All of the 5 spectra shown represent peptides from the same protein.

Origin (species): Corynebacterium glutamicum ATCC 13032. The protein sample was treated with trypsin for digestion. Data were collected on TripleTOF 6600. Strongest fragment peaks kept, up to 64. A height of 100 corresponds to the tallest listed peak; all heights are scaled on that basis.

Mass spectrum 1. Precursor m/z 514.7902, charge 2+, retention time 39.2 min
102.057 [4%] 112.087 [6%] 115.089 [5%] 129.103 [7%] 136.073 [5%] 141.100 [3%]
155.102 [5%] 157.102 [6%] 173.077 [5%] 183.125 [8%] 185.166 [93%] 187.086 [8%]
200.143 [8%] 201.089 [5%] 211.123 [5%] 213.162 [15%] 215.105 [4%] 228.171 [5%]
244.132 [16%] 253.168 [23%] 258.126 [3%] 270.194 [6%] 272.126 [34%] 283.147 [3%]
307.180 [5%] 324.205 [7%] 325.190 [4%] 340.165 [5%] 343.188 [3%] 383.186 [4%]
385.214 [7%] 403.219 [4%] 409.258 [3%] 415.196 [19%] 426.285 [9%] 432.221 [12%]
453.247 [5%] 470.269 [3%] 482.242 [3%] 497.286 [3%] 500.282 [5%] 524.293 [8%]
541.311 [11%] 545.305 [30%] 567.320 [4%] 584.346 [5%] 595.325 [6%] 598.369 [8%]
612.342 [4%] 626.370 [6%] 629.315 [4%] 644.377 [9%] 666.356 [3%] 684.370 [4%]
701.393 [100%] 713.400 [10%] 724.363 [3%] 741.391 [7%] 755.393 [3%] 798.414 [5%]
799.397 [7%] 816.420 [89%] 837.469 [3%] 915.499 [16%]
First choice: LVDGVLRAEG
Posterior probability: 0.99
What each peak is:
102.057 [4%](unknown) 112.087 [6%](immonium R-NH3) 115.089 [5%](unknown) 129.103 [7%](unknown) 136.073 [5%](unknown) 141.100 [3%](unknown)
155.102 [5%](unknown) 157.102 [6%](unknown) 173.077 [5%](unknown) 183.125 [8%](unknown) 185.166 [93%](a2) 187.086 [8%](unknown)
200.143 [8%](unknown) 201.089 [5%](AE internal) 211.123 [5%](unknown) 213.162 [15%](b2) 215.105 [4%](VD internal) 228.171 [5%](unknown)
244.132 [16%](unknown) 253.168 [23%](unknown) 258.126 [3%](unknown) 270.194 [6%](LR internal) 272.126 [34%](VDG internal) 283.147 [3%](unknown)
307.180 [5%](unknown) 324.205 [7%](unknown) 325.190 [4%](unknown) 340.165 [5%](unknown) 343.188 [3%](unknown) 383.186 [4%](unknown)
385.214 [7%](b4) 403.219 [4%](unknown) 409.258 [3%](unknown) 415.196 [19%](y4-NH3) 426.285 [9%](GVLR internal) 432.221 [12%](y4)
453.247 [5%](unknown) 470.269 [3%](unknown) 482.242 [3%](unknown) 497.286 [3%](unknown) 500.282 [5%](unknown) 524.293 [8%](unknown)
541.311 [11%](unknown) 545.305 [30%](y5) 567.320 [4%](unknown) 584.346 [5%](unknown) 595.325 [6%](unknown) 598.369 [8%](unknown)
612.342 [4%](unknown) 626.370 [6%](y6-H2O) 629.315 [4%](unknown) 644.377 [9%](y6) 666.356 [3%](unknown) 684.370 [4%](y7-NH3)
701.393 [100%](y7) 713.400 [10%](unknown) 724.363 [3%](unknown) 741.391 [7%](unknown) 755.393 [3%](unknown) 798.414 [5%](y8-H2O)
799.397 [7%](y8-NH3) 816.420 [89%](y8) 837.469 [3%](unknown) 915.499 [16%](y9)

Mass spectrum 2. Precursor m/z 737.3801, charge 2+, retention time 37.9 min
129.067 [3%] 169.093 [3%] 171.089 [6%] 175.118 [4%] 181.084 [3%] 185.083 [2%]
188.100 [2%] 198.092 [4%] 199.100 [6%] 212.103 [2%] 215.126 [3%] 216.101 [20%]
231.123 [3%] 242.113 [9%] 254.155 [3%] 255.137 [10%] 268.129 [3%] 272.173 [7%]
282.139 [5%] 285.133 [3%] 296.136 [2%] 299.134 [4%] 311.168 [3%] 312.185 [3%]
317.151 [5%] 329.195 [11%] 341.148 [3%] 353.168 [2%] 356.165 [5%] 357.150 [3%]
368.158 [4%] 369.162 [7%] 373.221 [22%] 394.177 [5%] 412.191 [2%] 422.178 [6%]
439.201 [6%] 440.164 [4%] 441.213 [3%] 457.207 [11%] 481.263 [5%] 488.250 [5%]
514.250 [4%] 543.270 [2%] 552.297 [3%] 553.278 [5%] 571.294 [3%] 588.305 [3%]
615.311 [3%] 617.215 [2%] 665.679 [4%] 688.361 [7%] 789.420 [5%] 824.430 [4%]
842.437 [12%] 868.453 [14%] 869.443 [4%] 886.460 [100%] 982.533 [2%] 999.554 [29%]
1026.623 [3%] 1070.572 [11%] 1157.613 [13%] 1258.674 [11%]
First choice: TNTSALPTTVDTPR
Posterior probability: 0.99
What each peak is:
129.067 [3%](unknown) 169.093 [3%](unknown) 171.089 [6%](unknown) 175.118 [4%](y1) 181.084 [3%](unknown) 185.083 [2%](unknown)
188.100 [2%](a2) 198.092 [4%](b2-H2O) 199.100 [6%](unknown) 212.103 [2%](unknown) 215.126 [3%](unknown) 216.101 [20%](b2)
231.123 [3%](unknown) 242.113 [9%](unknown) 254.155 [3%](unknown) 255.137 [10%](unknown) 268.129 [3%](unknown) 272.173 [7%](y2)
282.139 [5%](unknown) 285.133 [3%](unknown) 296.136 [2%](unknown) 299.134 [4%](b3-H2O) 311.168 [3%](unknown) 312.185 [3%](unknown)
317.151 [5%](b3) 329.195 [11%](unknown) 341.148 [3%](unknown) 353.168 [2%](unknown) 356.165 [5%](unknown) 357.150 [3%](unknown)
368.158 [4%](unknown) 369.162 [7%](unknown) 373.221 [22%](y3) 394.177 [5%](unknown) 412.191 [2%](unknown) 422.178 [6%](unknown)
439.201 [6%](unknown) 440.164 [4%](unknown) 441.213 [3%](unknown) 457.207 [11%](b5-H2O) 481.263 [5%](unknown) 488.250 [5%](y4)
514.250 [4%](PTTVD internal) 543.270 [2%](unknown) 552.297 [3%](unknown) 553.278 [5%](unknown) 571.294 [3%](unknown) 588.305 [3%](b6)
615.311 [3%](unknown) 617.215 [2%](unknown) 665.679 [4%](unknown) 688.361 [7%](y6) 789.420 [5%](y7) 824.430 [4%](unknown)
842.437 [12%](unknown) 868.453 [14%](y8-H2O) 869.443 [4%](b9-H2O) 886.460 [100%](y8) 982.533 [2%](y9-NH3) 999.554 [29%](y9)
1026.623 [3%](unknown) 1070.572 [11%](y10) 1157.613 [13%](y11) 1258.674 [11%](y12)

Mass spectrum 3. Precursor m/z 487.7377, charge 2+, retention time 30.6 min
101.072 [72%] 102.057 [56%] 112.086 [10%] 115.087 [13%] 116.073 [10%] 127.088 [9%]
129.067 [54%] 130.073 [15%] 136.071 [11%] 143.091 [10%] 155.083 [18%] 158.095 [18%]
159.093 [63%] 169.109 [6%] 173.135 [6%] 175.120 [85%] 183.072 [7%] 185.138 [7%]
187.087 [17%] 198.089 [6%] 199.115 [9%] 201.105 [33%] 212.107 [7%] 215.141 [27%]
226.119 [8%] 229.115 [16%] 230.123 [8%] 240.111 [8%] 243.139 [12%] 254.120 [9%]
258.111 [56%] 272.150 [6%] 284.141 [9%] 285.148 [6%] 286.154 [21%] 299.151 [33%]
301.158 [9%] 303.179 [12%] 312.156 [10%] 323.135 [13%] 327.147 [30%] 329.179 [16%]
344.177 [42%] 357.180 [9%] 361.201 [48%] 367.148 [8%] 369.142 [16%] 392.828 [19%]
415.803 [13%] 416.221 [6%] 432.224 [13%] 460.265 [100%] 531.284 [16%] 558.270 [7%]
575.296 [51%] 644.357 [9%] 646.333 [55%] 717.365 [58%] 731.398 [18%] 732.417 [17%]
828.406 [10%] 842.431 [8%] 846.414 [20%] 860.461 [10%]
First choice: GAEAADVWR
Posterior probability: 0.99
What each peak is:
101.072 [72%](a2) 102.057 [56%](immonium E) 112.086 [10%](immonium R-NH3) 115.087 [13%](unknown) 116.073 [10%](unknown) 127.088 [9%](unknown)
129.067 [54%](b2) 130.073 [15%](unknown) 136.071 [11%](unknown) 143.091 [10%](unknown) 155.083 [18%](unknown) 158.095 [18%](y1-NH3)
159.093 [63%](immonium W) 169.109 [6%](unknown) 173.135 [6%](unknown) 175.120 [85%](y1) 183.072 [7%](unknown) 185.138 [7%](unknown)
187.087 [17%](unknown) 198.089 [6%](unknown) 199.115 [9%](unknown) 201.105 [33%](unknown) 212.107 [7%](unknown) 215.141 [27%](unknown)
226.119 [8%](unknown) 229.115 [16%](unknown) 230.123 [8%](unknown) 240.111 [8%](unknown) 243.139 [12%](unknown) 254.120 [9%](unknown)
258.111 [56%](b3) 272.150 [6%](unknown) 284.141 [9%](unknown) 285.148 [6%](unknown) 286.154 [21%](VW internal) 299.151 [33%](unknown)
301.158 [9%](unknown) 303.179 [12%](unknown) 312.156 [10%](unknown) 323.135 [13%](unknown) 327.147 [30%](unknown) 329.179 [16%](unknown)
344.177 [42%](y2-NH3) 357.180 [9%](AADV internal) 361.201 [48%](y2) 367.148 [8%](unknown) 369.142 [16%](unknown) 392.828 [19%](unknown)
415.803 [13%](unknown) 416.221 [6%](unknown) 432.224 [13%](unknown) 460.265 [100%](y3) 531.284 [16%](unknown) 558.270 [7%](y4-NH3)
575.296 [51%](y4) 644.357 [9%](unknown) 646.333 [55%](y5) 717.365 [58%](y6) 731.398 [18%](unknown) 732.417 [17%](unknown)
828.406 [10%](y7-H2O) 842.431 [8%](unknown) 846.414 [20%](y7) 860.461 [10%](unknown)

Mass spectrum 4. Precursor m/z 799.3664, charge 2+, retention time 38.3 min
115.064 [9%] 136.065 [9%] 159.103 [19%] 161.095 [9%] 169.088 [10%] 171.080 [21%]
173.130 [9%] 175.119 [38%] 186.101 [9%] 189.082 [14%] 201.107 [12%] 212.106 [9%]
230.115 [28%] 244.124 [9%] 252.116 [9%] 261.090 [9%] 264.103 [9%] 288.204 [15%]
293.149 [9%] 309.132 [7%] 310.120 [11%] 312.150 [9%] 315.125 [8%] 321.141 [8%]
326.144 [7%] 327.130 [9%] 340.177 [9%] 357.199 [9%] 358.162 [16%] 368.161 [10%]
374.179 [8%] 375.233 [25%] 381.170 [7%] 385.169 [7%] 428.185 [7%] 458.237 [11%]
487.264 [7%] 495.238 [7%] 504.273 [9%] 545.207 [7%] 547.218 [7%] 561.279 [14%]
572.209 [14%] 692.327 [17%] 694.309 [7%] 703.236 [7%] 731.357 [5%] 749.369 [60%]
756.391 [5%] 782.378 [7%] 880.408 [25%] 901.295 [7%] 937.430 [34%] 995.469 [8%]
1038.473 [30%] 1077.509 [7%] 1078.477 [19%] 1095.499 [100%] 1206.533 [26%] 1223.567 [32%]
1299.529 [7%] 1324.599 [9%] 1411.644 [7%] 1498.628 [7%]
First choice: VSSTQGTGMGGMESLR
Posterior probability: 0.99
What each peak is:
115.064 [9%](unknown) 136.065 [9%](unknown) 159.103 [19%](unknown) 161.095 [9%](unknown) 169.088 [10%](unknown) 171.080 [21%](unknown)
173.130 [9%](unknown) 175.119 [38%](y1) 186.101 [9%](unknown) 189.082 [14%](unknown) 201.107 [12%](unknown) 212.106 [9%](unknown)
230.115 [28%](TQ internal) 244.124 [9%](unknown) 252.116 [9%](unknown) 261.090 [9%](ME internal) 264.103 [9%](unknown) 288.204 [15%](y2)
293.149 [9%](unknown) 309.132 [7%](unknown) 310.120 [11%](unknown) 312.150 [9%](unknown) 315.125 [8%](unknown) 321.141 [8%](unknown)
326.144 [7%](unknown) 327.130 [9%](unknown) 340.177 [9%](unknown) 357.199 [9%](unknown) 358.162 [16%](unknown) 368.161 [10%](unknown)
374.179 [8%](unknown) 375.233 [25%](y3) 381.170 [7%](unknown) 385.169 [7%](unknown) 428.185 [7%](unknown) 458.237 [11%](unknown)
487.264 [7%](unknown) 495.238 [7%](unknown) 504.273 [9%](y4) 545.207 [7%](unknown) 547.218 [7%](unknown) 561.279 [14%](unknown)
572.209 [14%](unknown) 692.327 [17%](y6) 694.309 [7%](unknown) 703.236 [7%](unknown) 731.357 [5%](y7-H2O) 749.369 [60%](y7)
756.391 [5%](unknown) 782.378 [7%](unknown) 880.408 [25%](y8) 901.295 [7%](unknown) 937.430 [34%](y9) 995.469 [8%](unknown)
1038.473 [30%](y10) 1077.509 [7%](unknown) 1078.477 [19%](y11-NH3) 1095.499 [100%](y11) 1206.533 [26%](y12-NH3) 1223.567 [32%](y12)
1299.529 [7%](unknown) 1324.599 [9%](y13) 1411.644 [7%](y14) 1498.628 [7%](unknown)

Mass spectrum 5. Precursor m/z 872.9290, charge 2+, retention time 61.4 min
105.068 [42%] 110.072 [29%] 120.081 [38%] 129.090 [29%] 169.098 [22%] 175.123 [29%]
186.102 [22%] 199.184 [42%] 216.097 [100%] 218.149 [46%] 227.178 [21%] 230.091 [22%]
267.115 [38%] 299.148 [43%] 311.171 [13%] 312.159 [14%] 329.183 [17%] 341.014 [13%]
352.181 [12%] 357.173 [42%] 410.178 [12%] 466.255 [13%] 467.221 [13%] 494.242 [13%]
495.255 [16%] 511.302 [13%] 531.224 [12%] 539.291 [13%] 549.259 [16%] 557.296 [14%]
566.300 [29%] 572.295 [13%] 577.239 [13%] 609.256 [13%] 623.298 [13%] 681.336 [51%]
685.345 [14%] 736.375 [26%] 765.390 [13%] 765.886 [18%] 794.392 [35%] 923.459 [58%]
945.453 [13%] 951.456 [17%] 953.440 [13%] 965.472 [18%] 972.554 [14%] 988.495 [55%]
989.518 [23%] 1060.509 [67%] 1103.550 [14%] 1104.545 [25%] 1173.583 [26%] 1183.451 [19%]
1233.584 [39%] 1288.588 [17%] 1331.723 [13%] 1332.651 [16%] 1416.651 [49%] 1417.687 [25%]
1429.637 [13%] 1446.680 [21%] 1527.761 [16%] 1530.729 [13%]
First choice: SQLGADIHEIDNSFAK
Posterior probability: 0.99
What each peak is:
105.068 [42%](unknown) 110.072 [29%](immonium H) 120.081 [38%](immonium F) 129.090 [29%](unknown) 169.098 [22%](unknown) 175.123 [29%](unknown)
186.102 [22%](unknown) 199.184 [42%](unknown) 216.097 [100%](b2) 218.149 [46%](y2) 227.178 [21%](unknown) 230.091 [22%](unknown)
267.115 [38%](unknown) 299.148 [43%](unknown) 311.171 [13%](b3-H2O) 312.159 [14%](b3-NH3) 329.183 [17%](b3) 341.014 [13%](unknown)
352.181 [12%](unknown) 357.173 [42%](unknown) 410.178 [12%](unknown) 466.255 [13%](unknown) 467.221 [13%](b9-H2O^2) 494.242 [13%](unknown)
495.255 [16%](unknown) 511.302 [13%](unknown) 531.224 [12%](unknown) 539.291 [13%](unknown) 549.259 [16%](y5-NH3) 557.296 [14%](unknown)
566.300 [29%](y5) 572.295 [13%](unknown) 577.239 [13%](unknown) 609.256 [13%](unknown) 623.298 [13%](unknown) 681.336 [51%](unknown)
685.345 [14%](b7) 736.375 [26%](unknown) 765.390 [13%](y14^2) 765.886 [18%](y14^2 13C) 794.392 [35%](y7) 923.459 [58%](y8)
945.453 [13%](unknown) 951.456 [17%](b9) 953.440 [13%](unknown) 965.472 [18%](unknown) 972.554 [14%](unknown) 988.495 [55%](unknown)
989.518 [23%](unknown) 1060.509 [67%](y9) 1103.550 [14%](unknown) 1104.545 [25%](unknown) 1173.583 [26%](y10) 1183.451 [19%](unknown)
1233.584 [39%](unknown) 1288.588 [17%](unknown) 1331.723 [13%](unknown) 1332.651 [16%](unknown) 1416.651 [49%](y13) 1417.687 [25%](unknown)
1429.637 [13%](unknown) 1446.680 [21%](unknown) 1527.761 [16%](unknown) 1530.729 [13%](unknown)

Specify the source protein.
3-oxoacyl-(Acyl-carrier-protein) synthase (Cgl2495, Q8NMS0).